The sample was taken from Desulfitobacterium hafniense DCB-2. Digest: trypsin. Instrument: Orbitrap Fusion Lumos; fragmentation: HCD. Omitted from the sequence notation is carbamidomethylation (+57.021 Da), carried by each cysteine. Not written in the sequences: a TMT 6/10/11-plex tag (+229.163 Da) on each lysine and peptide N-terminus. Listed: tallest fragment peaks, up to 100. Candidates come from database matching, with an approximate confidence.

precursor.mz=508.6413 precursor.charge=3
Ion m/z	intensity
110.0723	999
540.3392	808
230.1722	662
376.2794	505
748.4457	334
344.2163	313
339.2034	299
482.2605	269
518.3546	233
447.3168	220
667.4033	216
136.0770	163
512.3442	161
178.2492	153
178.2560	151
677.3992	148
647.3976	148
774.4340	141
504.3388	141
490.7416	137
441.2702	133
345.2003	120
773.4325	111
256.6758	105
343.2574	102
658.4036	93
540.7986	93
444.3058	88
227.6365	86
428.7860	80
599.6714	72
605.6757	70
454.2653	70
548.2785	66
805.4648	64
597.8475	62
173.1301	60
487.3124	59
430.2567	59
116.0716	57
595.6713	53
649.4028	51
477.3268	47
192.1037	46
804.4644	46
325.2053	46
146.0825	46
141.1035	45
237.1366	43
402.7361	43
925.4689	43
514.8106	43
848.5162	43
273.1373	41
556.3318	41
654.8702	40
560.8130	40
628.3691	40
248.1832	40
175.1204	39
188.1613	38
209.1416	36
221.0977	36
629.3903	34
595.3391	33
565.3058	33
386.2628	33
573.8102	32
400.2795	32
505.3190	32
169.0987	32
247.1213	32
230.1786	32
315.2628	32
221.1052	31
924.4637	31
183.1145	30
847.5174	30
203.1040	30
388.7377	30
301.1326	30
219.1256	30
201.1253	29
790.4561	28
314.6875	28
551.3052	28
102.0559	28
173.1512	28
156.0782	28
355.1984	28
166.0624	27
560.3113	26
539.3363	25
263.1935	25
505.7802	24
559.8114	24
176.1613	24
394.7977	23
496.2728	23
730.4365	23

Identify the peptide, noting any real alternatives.
#1 NPVHVTEAAK (0.99)

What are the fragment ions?
102.0559 is immonium E | 110.0723 is immonium H | 173.1301 is int VT-CO | 183.1145 is int VT-H2O | 201.1253 is int VT | 209.1416 is int VH-CO | 230.1722 is intact tag | 237.1366 is int VH | 339.2034 is b(4)²⁺ | 344.2163 is b(1) | 376.2794 is y(1) | 388.7377 is b(5)²⁺ | 430.2567 is b(6)-H2O²⁺ | 441.2702 is b(2) | 447.3168 is y(2) | 512.3442 is a(3) | 518.3546 is y(3) | 540.3392 is b(3) | 629.3903 is y(4)-H2O | 647.3976 is y(4) | 649.4028 is a(4) | 677.3992 is b(4) | 730.4365 is y(5)-H2O | 748.4457 is y(5) | 847.5174 is y(6)

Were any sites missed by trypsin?
No.